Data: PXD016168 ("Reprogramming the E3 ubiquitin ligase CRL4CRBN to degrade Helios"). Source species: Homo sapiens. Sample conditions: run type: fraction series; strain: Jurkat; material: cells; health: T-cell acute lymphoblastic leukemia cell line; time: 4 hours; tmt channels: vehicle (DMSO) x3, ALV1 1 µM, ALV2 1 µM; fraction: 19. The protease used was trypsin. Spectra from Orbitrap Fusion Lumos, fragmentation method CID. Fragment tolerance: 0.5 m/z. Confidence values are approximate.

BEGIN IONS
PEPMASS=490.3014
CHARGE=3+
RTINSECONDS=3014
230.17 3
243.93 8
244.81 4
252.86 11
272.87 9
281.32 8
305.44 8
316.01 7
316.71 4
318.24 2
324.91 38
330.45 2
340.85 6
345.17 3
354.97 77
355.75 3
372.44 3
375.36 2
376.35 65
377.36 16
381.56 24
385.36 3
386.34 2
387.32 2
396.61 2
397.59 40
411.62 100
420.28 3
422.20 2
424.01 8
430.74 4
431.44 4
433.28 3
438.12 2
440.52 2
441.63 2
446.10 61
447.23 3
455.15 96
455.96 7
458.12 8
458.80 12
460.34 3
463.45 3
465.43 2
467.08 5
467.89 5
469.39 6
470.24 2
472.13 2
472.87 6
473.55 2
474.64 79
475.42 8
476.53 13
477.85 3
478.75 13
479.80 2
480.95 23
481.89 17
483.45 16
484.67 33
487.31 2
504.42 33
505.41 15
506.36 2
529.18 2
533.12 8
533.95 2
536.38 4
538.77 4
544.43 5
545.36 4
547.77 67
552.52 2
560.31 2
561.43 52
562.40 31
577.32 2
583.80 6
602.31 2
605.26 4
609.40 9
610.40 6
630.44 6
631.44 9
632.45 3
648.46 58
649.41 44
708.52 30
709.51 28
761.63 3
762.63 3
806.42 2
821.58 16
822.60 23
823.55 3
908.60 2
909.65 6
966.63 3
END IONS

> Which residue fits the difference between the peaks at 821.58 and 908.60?
For a gap of 87.02, the match is serine (S), with residue mass 87.03.

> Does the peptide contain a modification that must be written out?
Modified: yes (a TMT 6/10/11-plex tag on the N-terminus and a TMT 6/10/11-plex tag on K9).

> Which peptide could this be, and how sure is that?
[TMT6plex]-HLEVISGQK[TMT6plex]
Match probability: 99%
Runners-up: none close

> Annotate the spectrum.
252.86 y2++ | 324.91 y4++ | 354.97 b4++ | 376.35 y1 | 377.36 y1 iso1 | 381.56 y5++ | 411.62 b5++ | 455.15 b6++ | 483.45 b7++ | 484.67 parent-H2O+++ | 504.42 y2 | 505.41 y2 iso1 | 544.43 y3-NH3 | 547.77 b8++ | 561.43 y3 | 609.40 b3 | 631.44 y4-NH3 | 632.45 y4-NH3 iso1 | 648.46 y4 | 708.52 b4 | 761.63 y5 | 821.58 b5 | 908.60 b6

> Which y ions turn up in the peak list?
y1, y2, y3, y4 and y5.

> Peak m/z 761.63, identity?
The peak at m/z 761.63 is assigned to y5, which represents the last 5 residues (ISGQK), charge 1+.